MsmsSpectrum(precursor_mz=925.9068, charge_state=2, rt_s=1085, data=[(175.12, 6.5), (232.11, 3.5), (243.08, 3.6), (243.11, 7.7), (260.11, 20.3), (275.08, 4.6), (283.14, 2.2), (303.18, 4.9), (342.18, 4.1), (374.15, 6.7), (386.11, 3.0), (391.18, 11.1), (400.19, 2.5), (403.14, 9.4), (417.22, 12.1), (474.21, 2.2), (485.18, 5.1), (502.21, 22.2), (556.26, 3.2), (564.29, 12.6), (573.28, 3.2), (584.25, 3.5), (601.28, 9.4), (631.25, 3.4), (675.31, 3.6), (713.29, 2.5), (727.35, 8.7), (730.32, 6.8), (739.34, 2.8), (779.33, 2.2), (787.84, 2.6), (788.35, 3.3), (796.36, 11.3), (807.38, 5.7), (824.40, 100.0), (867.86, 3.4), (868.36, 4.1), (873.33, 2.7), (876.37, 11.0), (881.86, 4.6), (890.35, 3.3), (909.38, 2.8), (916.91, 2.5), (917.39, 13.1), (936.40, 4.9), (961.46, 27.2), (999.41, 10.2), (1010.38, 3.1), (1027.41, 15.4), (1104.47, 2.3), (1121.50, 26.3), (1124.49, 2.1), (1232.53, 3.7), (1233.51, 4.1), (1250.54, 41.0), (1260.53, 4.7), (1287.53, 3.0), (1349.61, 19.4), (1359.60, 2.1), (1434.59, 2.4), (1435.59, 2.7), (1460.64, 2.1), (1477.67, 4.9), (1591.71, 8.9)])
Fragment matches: y1 +R at 175.12; y2 +Q at 303.18; y3 +N at 417.22; y4 +F at 564.29; y5 +Y at 727.35; y6 +P at 824.40; y7 +H at 961.46; y8 +C[+57.0215] at 1121.50; y9 +E at 1250.54; y10 +V at 1349.61; y10++ at 675.31; y11 +Q at 1477.67; y11++ at 739.34; y12 +N at 1591.71; y12++ at 796.36; y13++ +C[+57.0215] at 876.37; b2 +VC[+57.0215] at 260.11; b3 +N at 374.15; b4 +Q at 502.21; b5 +V at 601.28; b6 +E at 730.32; b7 +C[+57.0215] at 890.35; b8 +H at 1027.41; b10 +PY at 1287.53; b11 +F at 1434.59; y3-NH3 at 400.19; y6-NH3 at 807.38; y8-NH3 at 1104.47; y9-H2O at 1232.53; y9-NH3 at 1233.51; y11-NH3 at 1460.64; y12-NH3++ at 787.84; y13-NH3++ at 867.86; b4-NH3 at 485.18; b5-NH3 at 584.25; b6-NH3 at 713.29; b7-NH3 at 873.33; b8-NH3 at 1010.38; a2 at 232.11; a4 at 474.21; a5 at 573.28; a8 at 999.41; precursor-H2O++ at 916.91; precursor-NH3++ at 917.39; internal-NQ at 243.11; internal-C[+57.0215]N at 275.08; internal-NQV at 342.18; internal-C[+57.0215]NQ at 403.14; y12-NH3++ isotope at 788.35; y13-NH3++ isotope at 868.36; b11 isotope at 1435.59
Proposed sequence: VC[+57.0215]NQVEC[+57.0215]HPYFNQR
P(correct): 99%
Could also be: none in contention
Formula: C78H115N25O24S2
Precursor error: +0.1 ppm
Matched intensity: 91%
Bond coverage: 13 of 13
Precursor neutral mass: 1849.799 Da
Residues the ladder does not order: none

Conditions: Taxonomy: Homo sapiens. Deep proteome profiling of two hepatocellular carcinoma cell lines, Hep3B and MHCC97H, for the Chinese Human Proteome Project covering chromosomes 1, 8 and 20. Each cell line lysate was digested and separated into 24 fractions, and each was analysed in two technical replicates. Sample details: run type: fraction series; strain: MHCC97H; material: cells; health: hepatocellular carcinoma; method: Q Exactive, data-dependent LC-MS/MS; fraction: fraction 3. Fragmentation method: HCD.